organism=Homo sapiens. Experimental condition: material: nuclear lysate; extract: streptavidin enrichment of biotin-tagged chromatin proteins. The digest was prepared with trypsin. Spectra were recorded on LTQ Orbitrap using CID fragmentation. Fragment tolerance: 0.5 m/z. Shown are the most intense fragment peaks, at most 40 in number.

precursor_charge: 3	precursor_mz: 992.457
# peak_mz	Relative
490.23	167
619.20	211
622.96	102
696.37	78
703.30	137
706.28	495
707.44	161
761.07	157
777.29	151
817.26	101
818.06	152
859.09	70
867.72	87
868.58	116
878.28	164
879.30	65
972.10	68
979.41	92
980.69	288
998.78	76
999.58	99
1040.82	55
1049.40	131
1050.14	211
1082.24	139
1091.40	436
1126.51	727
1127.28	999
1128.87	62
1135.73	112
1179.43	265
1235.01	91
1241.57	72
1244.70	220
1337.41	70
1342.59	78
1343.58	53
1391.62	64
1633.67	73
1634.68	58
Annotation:
| m/z | ion |
|---|---|
| 490.23 | y3 +WER |
| 619.20 | y4 +E |
| 706.28 | y5 +S |
| 777.29 | y6 +A |
| 878.28 | y7 +T |
| 979.41 | y8 +T |
| 1126.51 | y9 +F |
| 1241.57 | y10 +D |
| 1342.59 | y11 +T |
| 980.69 | y16++ |
| 703.30 | b5 |
| 622.96 | b10++ |
| 1391.62 | b11 +F |
| 696.37 | b11++ |
| 761.07 | b12++ +E |
| 1633.67 | b13 +I |
| 817.26 | b13++ |
| 867.72 | b14++ +T |
| 1049.40 | b17++ +DFT |
| 1135.73 | b19++ +TA |
| 1179.43 | b20++ +S |
| 859.09 | b14-H2O++ |
| 1091.40 | b18-H2O++ |
| 1235.01 | b21-H2O++ or b21-NH3++ |
| 707.44 | y5 isotope |
| 879.30 | y7 isotope |
| 1343.58 | y11 isotope |
| 1634.68 | b13 isotope |
Proposed peptides:
#1 [+229.1629]-AADSEPESEVFEITDFTTASEWER - confident, 99%
Mods: a TMT 6/10/11-plex tag on the N-terminus; Elemental formula: C127[13C]4H192N29[15N]O49; Share of listed intensity explained: 67%; Protein: Rab3 GTPase-activating protein catalytic subunit (RAB3GAP1, Q15042); Neutral mass: 2974.349 Da; Residues the ladder does not order: A1-E5, P6-S8, E9-V10, W22-R24